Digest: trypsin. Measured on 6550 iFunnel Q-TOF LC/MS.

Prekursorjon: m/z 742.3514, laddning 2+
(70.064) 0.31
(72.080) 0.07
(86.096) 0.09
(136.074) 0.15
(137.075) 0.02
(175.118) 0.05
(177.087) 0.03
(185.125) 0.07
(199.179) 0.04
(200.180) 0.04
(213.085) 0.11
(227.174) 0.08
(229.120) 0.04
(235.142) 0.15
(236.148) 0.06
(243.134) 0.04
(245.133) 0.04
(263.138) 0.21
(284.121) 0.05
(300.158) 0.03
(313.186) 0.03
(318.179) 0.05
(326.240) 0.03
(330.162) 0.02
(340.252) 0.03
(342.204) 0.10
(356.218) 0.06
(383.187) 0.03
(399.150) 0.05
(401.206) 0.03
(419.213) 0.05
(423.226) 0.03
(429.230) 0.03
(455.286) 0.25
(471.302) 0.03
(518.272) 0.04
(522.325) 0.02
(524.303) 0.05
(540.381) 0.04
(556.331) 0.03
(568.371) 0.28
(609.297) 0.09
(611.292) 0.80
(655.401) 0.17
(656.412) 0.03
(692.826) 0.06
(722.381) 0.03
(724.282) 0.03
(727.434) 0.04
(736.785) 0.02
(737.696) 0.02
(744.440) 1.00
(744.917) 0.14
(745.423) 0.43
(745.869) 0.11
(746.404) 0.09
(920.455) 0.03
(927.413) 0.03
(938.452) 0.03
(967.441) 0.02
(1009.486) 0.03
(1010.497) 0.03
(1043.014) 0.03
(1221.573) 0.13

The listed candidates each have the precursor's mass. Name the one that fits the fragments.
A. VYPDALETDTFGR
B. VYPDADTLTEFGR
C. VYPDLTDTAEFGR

Which one? B, VYPDADTLTEFGR. Matched b and y ions: 7 for A, 9 for B and 6 for C.

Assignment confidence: almost certain
Identified fragments: [(175.118, "y1"), (609.297, "y5"), (722.381, "y6"), (938.452, "y8"), (1009.486, "y9"), (1221.573, "y11"), (611.292, "y11²⁺"), (692.826, "y12²⁺"), (263.138, "b2"), (235.142, "a2"), (284.121, "int PDA"), (330.162, "int DTL"), (399.150, "int PDAD"), (70.064, "P immonium"), (72.080, "V immonium"), (86.096, "L/I immonium"), (136.074, "Y immonium"), (236.148, "a2 isotope"), (1010.497, "y9 isotope")]